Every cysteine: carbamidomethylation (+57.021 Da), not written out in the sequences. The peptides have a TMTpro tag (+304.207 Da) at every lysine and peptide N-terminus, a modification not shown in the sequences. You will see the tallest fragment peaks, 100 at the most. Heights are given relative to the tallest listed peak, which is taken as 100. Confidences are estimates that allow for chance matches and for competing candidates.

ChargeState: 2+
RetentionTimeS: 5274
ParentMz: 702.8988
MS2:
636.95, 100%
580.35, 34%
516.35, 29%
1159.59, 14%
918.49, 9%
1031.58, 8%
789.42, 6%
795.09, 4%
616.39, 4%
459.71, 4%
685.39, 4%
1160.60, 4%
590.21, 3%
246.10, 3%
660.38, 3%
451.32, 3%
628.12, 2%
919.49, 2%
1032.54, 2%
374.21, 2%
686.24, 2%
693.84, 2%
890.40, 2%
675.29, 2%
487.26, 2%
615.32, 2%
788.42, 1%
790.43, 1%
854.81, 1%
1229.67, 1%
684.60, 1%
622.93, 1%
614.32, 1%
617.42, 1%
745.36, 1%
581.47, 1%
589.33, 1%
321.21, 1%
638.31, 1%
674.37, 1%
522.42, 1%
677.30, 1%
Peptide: EILEELQLN
P(correct): 90%
Modified residues: only the fixed ones
Elemental formula: C56[13C]7H106N12[15N]2O21
Calculated monoisotopic mass: 1403.7833 Da
Backbone bonds with an ion: 5 of 8
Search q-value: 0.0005
Source protein: Recoverin (RCVRN, P35243)
Measured neutral mass: 1403.783 Da
Order not fixed by the main ion series: E1-L3, L8-N9
Marked peaks:
y(2) 246.10
y(3) 374.21
y(5) 616.39
y(5) 13C 617.42
b(3) 660.38
b(4) 789.42
b(4) 13C 790.43
b(5) 918.49
b(5) 13C 919.49
b(6) 1031.58
b(6) 13C 1032.54
b(7) 1159.59
b(7) 13C 1160.60

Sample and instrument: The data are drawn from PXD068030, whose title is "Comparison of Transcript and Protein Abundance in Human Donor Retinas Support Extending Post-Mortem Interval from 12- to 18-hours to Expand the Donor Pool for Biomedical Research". Sample organism: Homo sapiens. The sample was digested using trypsin. Instrument = Orbitrap Eclipse; fragmentation = CID. Expect fragment mass errors of up to 0.5 m/z.